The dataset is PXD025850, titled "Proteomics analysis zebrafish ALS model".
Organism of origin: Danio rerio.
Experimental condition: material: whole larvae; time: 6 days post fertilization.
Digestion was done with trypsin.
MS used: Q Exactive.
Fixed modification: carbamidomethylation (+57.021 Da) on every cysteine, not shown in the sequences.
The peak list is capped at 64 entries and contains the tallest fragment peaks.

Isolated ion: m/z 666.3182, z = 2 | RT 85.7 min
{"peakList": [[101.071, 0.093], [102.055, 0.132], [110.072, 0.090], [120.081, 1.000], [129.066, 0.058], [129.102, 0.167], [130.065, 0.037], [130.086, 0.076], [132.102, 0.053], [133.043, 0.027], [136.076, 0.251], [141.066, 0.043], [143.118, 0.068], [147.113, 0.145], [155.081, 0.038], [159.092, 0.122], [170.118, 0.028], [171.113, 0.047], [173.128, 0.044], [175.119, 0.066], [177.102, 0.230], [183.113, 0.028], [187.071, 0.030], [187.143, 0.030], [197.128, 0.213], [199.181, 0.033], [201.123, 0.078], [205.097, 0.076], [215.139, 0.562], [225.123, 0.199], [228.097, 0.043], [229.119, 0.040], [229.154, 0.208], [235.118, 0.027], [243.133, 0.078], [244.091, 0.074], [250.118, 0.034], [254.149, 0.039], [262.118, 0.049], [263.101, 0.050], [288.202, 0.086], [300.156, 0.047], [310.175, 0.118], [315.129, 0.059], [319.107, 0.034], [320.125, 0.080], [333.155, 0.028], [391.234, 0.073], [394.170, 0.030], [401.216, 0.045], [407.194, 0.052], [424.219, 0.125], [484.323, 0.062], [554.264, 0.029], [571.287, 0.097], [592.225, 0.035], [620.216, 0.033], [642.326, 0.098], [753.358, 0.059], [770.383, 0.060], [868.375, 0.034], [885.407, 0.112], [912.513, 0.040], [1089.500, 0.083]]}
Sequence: ELGFDQAFNYK (prob. 99%)
Molecular formula: C62H86N14O19; Calculated mass: 1330.6194 Da; Mass error: +1.9 ppm; Bond coverage: 9 of 10; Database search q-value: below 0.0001
Annotated peaks: 101.071: imm(Q) | 102.055: a1 | 120.081: imm(F) | 129.102: y1-H2O | 130.086: y1-NH3 | 136.076: imm(Y) | 143.118: int(LG-CO) | 147.113: y1 | 171.113: int(LG) | 177.102: int(GF-CO) | 205.097: int(GF) | 215.139: a2 | 225.123: b2-H2O | 243.133: b2 | 244.091: int(DQ) | 262.118: int(FN) | 263.101: int(FD) | 300.156: b3 | 310.175: y2 | 315.129: int(DQA) | 320.125: int(GFD) | 333.155: int(AFN) | 407.194: y3-NH3 | 424.219: y3 | 554.264: y4-NH3 | 571.287: y4 | 642.326: y5 | 753.358: y6-NH3 | 770.383: y6 | 868.375: y7-NH3 | 885.407: y7 | 1089.500: y9